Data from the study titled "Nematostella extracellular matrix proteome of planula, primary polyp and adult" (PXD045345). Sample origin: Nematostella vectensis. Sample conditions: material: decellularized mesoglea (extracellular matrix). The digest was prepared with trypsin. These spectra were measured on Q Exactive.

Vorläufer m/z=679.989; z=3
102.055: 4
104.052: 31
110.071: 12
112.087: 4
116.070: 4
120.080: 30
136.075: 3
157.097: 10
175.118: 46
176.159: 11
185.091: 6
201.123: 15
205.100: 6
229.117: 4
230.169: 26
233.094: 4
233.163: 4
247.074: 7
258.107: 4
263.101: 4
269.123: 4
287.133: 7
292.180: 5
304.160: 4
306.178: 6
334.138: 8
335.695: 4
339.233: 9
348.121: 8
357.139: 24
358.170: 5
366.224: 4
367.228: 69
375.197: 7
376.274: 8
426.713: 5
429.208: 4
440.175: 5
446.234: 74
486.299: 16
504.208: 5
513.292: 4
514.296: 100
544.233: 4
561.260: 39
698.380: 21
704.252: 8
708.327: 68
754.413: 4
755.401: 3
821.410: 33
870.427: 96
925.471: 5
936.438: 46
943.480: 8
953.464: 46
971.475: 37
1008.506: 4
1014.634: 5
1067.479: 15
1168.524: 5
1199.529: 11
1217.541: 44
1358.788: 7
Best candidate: [TMT6plex]-HFPSGDTMDIFDAAER
Conf.: confident
Modifications: a TMT 6/10/11-plex tag on the N-terminus; Monoisotopic mass: 2036.9465 Da; Cleavages seen: 15 of 15; From protein: Cytoplasmic aconitate hydratase (NEMVEDRAFT_v1g93721, A7RU37); Neutral mass: 2036.945 Da
Fragment assignments: y1 (175.118); y2 (304.160); y3 (375.197); y4 (446.234); y5 (561.260); y6 (708.327); y7 (821.410); y8 (936.438); y9 (1067.479); y10 (1168.524); b1 (367.228); b2 (514.296); b3^2 (306.178); b4 (698.380); b5 (755.401); b6 (870.427); b7 (971.475); b9 (1217.541); y2-NH3 (287.133); y3-NH3 (358.170); y4-NH3 (429.208); y5-NH3 (544.233); b6-H2O^2 (426.713); b7-H2O (953.464); b9-H2O (1199.529); a1 (339.233); a2 (486.299); a7 (943.480); internal PS-CO (157.097); internal PS (185.091); internal DI-CO (201.123); internal TM-CO (205.100); internal DI (229.117); internal TM (233.094); internal MD (247.074); internal DAA (258.107); internal FD (263.101); internal FDA (334.138); internal DTM (348.121); internal PSGD (357.139); E immonium (102.055); M immonium (104.052); H immonium (110.071); R-NH3 immonium (112.087); F immonium (120.080); intact tag (230.169)